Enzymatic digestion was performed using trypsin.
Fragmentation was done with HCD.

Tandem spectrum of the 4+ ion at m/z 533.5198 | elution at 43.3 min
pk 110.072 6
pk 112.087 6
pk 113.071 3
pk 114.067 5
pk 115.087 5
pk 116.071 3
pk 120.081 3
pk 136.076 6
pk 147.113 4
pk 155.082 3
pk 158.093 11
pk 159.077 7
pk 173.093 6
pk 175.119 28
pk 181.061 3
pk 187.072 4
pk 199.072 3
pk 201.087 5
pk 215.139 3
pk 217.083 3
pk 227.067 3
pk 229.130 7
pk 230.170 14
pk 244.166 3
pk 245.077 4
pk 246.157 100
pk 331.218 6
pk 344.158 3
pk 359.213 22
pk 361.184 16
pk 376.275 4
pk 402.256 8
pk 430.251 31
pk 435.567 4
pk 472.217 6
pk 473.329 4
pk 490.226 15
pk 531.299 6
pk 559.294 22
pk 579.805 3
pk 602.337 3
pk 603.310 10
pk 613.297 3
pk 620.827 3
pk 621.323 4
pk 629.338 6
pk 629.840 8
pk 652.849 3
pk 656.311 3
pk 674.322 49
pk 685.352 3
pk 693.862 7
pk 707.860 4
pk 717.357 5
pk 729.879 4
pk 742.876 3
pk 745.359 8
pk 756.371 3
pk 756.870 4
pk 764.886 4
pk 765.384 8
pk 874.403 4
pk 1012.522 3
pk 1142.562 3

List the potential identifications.
EAEDAEK[TMT6plex]RQQNLEDAR
Estimated probability: 0.99

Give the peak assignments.
imm(R-NH3) 112.087
y(1)-NH3 158.093
internal-DA-CO 159.077
a(2) 173.093
y(1) 175.119
internal-DA 187.072
b(2) 201.087
internal-ED-CO 217.083
internal-ED-H2O 227.067
y(2)-NH3 229.130
cleaved tag 230.170
internal-ED 245.077
y(2) 246.157
y(3)-NH3 344.158
y(3) 361.184
y(4)-H2O 472.217
y(4) 490.226
b(8)²⁺ 579.805
y(5) 603.310
b(10)²⁺ 707.860
y(6) 717.357
b(11)-NH3²⁺ 756.371
b(11)-NH3²⁺ iso1 756.870
b(11)²⁺ 764.886

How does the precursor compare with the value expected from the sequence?
The deviation from the calculated m/z of 533.5199 is -0.2 ppm.